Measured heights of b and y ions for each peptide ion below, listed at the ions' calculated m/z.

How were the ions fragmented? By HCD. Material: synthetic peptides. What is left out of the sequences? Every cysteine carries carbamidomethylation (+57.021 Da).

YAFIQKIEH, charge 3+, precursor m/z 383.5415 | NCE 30
156.077 = 100.0 y(1);
235.108 = 25.0 b(2);
263.653 = 3.0 y(4)^2;
285.119 = 35.0 y(2);
327.682 = 10.0 y(5)^2;
382.176 = 6.0 b(3);
384.224 = 53.0 y(6)^2;
398.203 = 35.0 y(3);
457.758 = 44.0 y(7)^2;
493.277 = 32.0 y(8)^2;
526.298 = 54.0 y(4);
654.357 = 51.0 y(5);
767.441 = 43.0 y(6)

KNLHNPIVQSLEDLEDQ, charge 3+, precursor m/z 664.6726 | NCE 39
147.076 = 100.0 y(1);
262.103 = 74.0 y(2);
304.169 = 14.0 b(5)^2;
352.696 = 19.0 b(6)^2;
356.229 = 4.0 b(3);
409.238 = 22.0 b(7)^2;
458.772 = 17.0 b(8)^2;
493.288 = 24.0 b(4);
522.801 = 18.0 b(9)^2;
566.317 = 20.0 b(10)^2;
607.331 = 41.0 b(5);
622.859 = 4.0 b(11)^2;
704.384 = 6.0 b(6);
744.894 = 7.0 b(13)^2;
817.468 = 23.0 b(7);
916.536 = 21.0 b(8);
1044.595 = 7.0 b(9);
1131.627 = 4.0 b(10)

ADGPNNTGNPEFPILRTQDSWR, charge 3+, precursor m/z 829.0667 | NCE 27
175.119 = 3.0 y(1);
187.071 = 1.0 b(2);
244.093 = 2.0 b(3);
448.230 = 17.0 y(3);
455.188 = 3.0 b(5);
474.736 = 1.0 y(7)^2;
531.278 = 1.0 y(8)^2;
569.231 = 2.0 b(6);
636.346 = 19.0 y(10)^2;
670.279 = 3.0 b(7);
709.881 = 22.0 y(11)^2;
774.402 = 5.0 y(12)^2;
792.363 = 2.0 y(6);
822.928 = 100.0 y(13)^2;
841.344 = 2.0 b(9);
879.950 = 17.0 y(14)^2;
908.460 = 84.0 y(15)^2;
958.984 = 42.0 y(16)^2;
1016.006 = 22.0 y(17)^2;
1073.027 = 11.0 y(18)^2;
1121.554 = 3.0 y(19)^2;
1150.064 = 3.0 y(20)^2

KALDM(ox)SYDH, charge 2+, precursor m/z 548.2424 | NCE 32
156.077 = 100.0 y(1);
200.139 = 13.8 b(2);
271.104 = 30.0 y(2);
313.223 = 10.0 b(3);
428.250 = 27.5 b(4);
434.167 = 8.8 y(3);
521.199 = 11.3 y(4);
668.234 = 20.0 y(5);
783.261 = 23.7 y(6);
825.381 = 8.8 b(7);
896.345 = 32.5 y(7);
940.408 = 27.5 b(8);
967.383 = 38.8 y(8)

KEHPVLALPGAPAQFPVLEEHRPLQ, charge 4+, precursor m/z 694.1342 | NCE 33
147.076 = 58.0 y(1);
257.161 = 2.0 y(4)^2;
258.145 = 4.0 b(2);
260.160 = 5.0 y(2);
296.166 = 8.0 b(5)^2;
325.690 = 5.0 y(5)^2;
352.708 = 29.0 b(6)^2;
357.213 = 18.0 y(3);
388.227 = 61.0 b(7)^2;
390.212 = 4.0 y(6)^2;
395.204 = 28.0 b(3);
404.236 = 3.0 b(12)^3;
444.769 = 27.0 b(8)^2;
454.733 = 4.0 y(7)^2;
511.275 = 14.0 y(8)^2;
513.314 = 21.0 y(4);
521.806 = 7.0 b(10)^2;
554.298 = 29.0 y(14)^3;
557.324 = 5.0 b(11)^2;
577.977 = 4.0 y(15)^3;
591.325 = 20.0 b(5);
609.336 = 41.0 y(10)^2;
629.336 = 37.0 y(17)^3;
650.373 = 39.0 y(5);
682.870 = 29.0 y(11)^2;
704.409 = 21.0 b(6);
705.399 = 7.0 b(14)^2;
746.899 = 17.0 y(12)^2;
775.446 = 96.0 b(7);
779.416 = 27.0 y(6);
782.418 = 24.0 y(13)^2;
830.944 = 91.0 y(14)^2;
866.462 = 16.0 y(15)^2;
888.530 = 92.0 b(8);
894.973 = 18.0 y(16)^2;
908.458 = 34.0 y(7);
943.500 = 64.0 y(17)^2;
1021.543 = 28.0 y(8);
1042.604 = 7.0 b(10);
1113.641 = 12.0 b(11);
1120.611 = 10.0 y(9);
1217.664 = 100.0 y(10);
1364.732 = 19.0 y(11)

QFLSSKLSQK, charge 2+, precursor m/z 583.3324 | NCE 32
147.113 = 46.7 y(1);
275.171 = 11.1 y(2);
276.134 = 35.5 b(2);
345.711 = 2.2 y(6)^2;
362.203 = 40.0 y(3);
389.218 = 40.0 b(3);
445.769 = 22.2 y(8)^2;
475.287 = 24.4 y(4);
510.280 = 11.1 b(9)^2;
519.303 = 11.1 y(9)^2;
603.382 = 15.6 y(5);
690.414 = 37.8 y(6);
777.446 = 100.0 y(7);
804.461 = 2.2 b(7);
890.531 = 86.7 y(8);
1019.552 = 4.4 b(9);
1037.599 = 8.9 y(9)

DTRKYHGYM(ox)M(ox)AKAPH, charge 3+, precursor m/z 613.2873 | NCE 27
156.077 = 61.5 y(1);
253.130 = 100.0 y(2);
324.167 = 23.1 y(3);
401.204 = 38.5 b(6)^2;
429.714 = 7.7 b(7)^2;
490.720 = 7.7 y(8)^2;
511.246 = 30.8 b(8)^2;
519.231 = 46.2 y(9)^2;
584.764 = 23.1 b(9)^2;
587.760 = 7.7 y(10)^2;
670.334 = 15.4 y(6);
757.848 = 38.5 b(12)^2;
793.366 = 76.9 b(13)^2;
801.400 = 38.5 b(6);
817.370 = 15.4 y(7);
841.893 = 23.1 b(14)^2

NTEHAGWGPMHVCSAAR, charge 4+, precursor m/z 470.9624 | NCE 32
175.119 = 9.0 y(1);
216.098 = 2.0 b(2);
246.156 = 5.0 y(2);
282.632 = 2.0 y(5)^2;
317.193 = 5.0 y(3);
332.166 = 3.0 y(6)^2;
343.497 = 16.0 y(9)^3;
362.504 = 6.0 y(10)^3;
400.695 = 45.0 y(7)^2;
404.225 = 19.0 y(4);
466.215 = 18.0 y(8)^2;
482.199 = 2.0 b(4);
493.208 = 1.0 b(13)^3;
512.903 = 17.0 y(14)^3;
514.742 = 54.0 y(9)^2;
543.253 = 100.0 y(10)^2;
553.237 = 3.0 b(5);
555.917 = 3.0 y(15)^3;
564.256 = 57.0 y(5);
589.600 = 6.0 y(16)^3;
610.258 = 3.0 b(6);
636.292 = 15.0 y(11)^2;
663.324 = 49.0 y(6);
664.803 = 30.0 y(12)^2;
700.322 = 25.0 y(13)^2;
739.309 = 2.0 b(13)^2;
768.851 = 3.0 y(14)^2;
800.383 = 24.0 y(7);
931.424 = 8.0 y(8);
1028.476 = 3.0 y(9);
1085.498 = 4.0 y(10)

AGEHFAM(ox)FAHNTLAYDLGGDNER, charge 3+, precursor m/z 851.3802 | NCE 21
418.204 = 22.2 y(3);
558.240 = 22.2 b(10)^2;
590.253 = 33.3 y(5);
615.261 = 33.3 b(11)^2;
647.274 = 88.9 y(6);
665.785 = 55.6 b(12)^2;
722.327 = 77.8 b(13)^2;
757.846 = 100.0 b(14)^2;
760.358 = 55.6 y(7);
839.378 = 44.4 b(15)^2;
875.385 = 55.6 y(8);
896.891 = 66.7 b(16)^2;
953.433 = 55.6 b(17)^2;
981.944 = 33.3 b(18)^2;
1038.449 = 66.7 y(9);
1079.487 = 22.2 y(19)^2;
1109.486 = 66.7 y(10);
1222.570 = 22.2 y(11)